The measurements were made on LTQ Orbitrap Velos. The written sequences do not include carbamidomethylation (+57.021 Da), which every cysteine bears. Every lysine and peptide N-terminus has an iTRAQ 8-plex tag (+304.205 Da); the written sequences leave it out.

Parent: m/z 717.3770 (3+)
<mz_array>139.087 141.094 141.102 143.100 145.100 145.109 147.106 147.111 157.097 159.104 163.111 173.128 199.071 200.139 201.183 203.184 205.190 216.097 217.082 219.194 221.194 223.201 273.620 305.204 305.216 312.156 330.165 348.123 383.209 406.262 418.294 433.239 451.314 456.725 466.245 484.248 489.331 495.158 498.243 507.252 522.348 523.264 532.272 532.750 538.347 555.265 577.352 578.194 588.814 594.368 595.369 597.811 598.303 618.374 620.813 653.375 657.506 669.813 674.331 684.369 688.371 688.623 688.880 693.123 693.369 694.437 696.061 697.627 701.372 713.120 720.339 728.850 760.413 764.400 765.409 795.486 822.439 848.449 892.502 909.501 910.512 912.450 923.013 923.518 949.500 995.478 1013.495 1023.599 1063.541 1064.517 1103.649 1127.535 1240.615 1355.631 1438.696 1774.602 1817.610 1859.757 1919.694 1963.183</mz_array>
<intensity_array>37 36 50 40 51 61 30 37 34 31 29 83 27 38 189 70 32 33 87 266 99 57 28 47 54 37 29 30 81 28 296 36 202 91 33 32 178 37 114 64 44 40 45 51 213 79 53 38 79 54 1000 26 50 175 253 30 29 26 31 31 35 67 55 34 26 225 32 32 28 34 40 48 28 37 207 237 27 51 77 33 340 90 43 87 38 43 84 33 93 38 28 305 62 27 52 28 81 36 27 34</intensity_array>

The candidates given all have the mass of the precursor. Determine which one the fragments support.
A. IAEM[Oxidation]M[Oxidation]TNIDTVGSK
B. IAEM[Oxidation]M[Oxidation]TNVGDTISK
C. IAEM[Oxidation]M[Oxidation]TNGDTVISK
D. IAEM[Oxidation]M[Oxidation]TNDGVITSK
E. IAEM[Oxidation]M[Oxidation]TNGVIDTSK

Final answer: A, IAEM[Oxidation]M[Oxidation]TNIDTVGSK.

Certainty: near certain, 99%
Assignments:
- y3, 595.369
- y6, 910.512
- b7, 1127.535
- b1, 418.294
- y5, 795.486
- y4, 694.437
- y2, 538.347
- b4, 765.409
- y1, 451.314
- b2, 489.331
- b3, 618.374
- b7-64, 1063.541
- b5, 912.450
- internal-DT, 217.082
- b6, 1013.495
- y6-18, 892.502
- b8, 1240.615
- intact tag, 305.216
- y3-18, 577.352
- b10-18, 1438.696
- b5-64, 848.449
- b6-18, 995.478
- b6-64, 949.500
- internal-IDT-18, 312.156
- internal-AEM[Oxidation]M[Oxidation], 495.158
- internal-VG, 157.097
- y7, 1023.599
- internal-TN, 216.097
- internal-AEM[Oxidation], 348.123
- internal-IDT, 330.165
- b9, 1355.631
- internal-DT-18, 199.071
- y10^2, 693.369